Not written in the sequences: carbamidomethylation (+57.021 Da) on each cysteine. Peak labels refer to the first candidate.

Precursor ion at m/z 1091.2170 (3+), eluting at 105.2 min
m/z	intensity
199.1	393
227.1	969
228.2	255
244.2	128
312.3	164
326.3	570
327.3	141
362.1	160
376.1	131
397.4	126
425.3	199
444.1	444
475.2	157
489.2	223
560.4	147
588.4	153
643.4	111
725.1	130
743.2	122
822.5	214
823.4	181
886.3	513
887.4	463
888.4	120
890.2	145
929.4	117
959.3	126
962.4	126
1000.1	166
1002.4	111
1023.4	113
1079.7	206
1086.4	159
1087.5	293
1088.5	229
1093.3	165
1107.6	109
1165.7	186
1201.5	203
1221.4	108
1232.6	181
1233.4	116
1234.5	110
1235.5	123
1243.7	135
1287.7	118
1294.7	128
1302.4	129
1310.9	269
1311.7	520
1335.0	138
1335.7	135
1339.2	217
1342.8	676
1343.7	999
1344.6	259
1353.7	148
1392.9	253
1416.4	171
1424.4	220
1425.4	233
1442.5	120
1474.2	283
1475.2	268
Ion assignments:
m/z 199.1: a2
m/z 227.1: b2
m/z 244.2: y2
m/z 326.3: b3
m/z 425.3: b4
m/z 444.1: y9^2
m/z 588.4: b5
m/z 643.4: y6-18
m/z 886.3: y9
m/z 1086.4: y20^2
m/z 1087.5: y11
m/z 1088.5: y11 13C
m/z 1093.3: b18^2
m/z 1201.5: y22^2
m/z 1342.8: y24^2
m/z 1424.4: y25^2
m/z 1474.2: y26^2
Rank 1: LLVVYPWTQRFFDSFGDLSNPGAVM(ox)GNPK (fairly high, 90%)
Theoretical neutral mass: 3270.6172 Da; Backbone bonds with an ion: 9 of 28; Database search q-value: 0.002

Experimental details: The protease here was trypsin. Mass spectrometer Orbitrap Fusion, fragmentation HCD. Fragments were measured at unit resolution, so match them within 0.5 m/z.